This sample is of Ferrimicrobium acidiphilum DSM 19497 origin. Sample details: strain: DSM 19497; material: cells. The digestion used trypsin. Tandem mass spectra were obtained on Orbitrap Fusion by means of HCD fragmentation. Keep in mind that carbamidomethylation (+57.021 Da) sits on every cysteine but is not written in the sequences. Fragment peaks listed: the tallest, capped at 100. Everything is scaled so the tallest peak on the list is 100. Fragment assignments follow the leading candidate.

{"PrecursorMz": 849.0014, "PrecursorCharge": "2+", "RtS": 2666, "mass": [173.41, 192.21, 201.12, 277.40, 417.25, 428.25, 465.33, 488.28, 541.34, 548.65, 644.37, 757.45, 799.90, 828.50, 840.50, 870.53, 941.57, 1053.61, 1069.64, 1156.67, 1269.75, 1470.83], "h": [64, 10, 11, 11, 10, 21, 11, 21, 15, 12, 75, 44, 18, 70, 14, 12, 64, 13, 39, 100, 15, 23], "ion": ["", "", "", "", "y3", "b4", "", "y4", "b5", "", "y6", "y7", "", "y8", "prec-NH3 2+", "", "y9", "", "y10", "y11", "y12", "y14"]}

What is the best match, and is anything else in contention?
ILSNLSQLAIGVAELR
Confidence: firm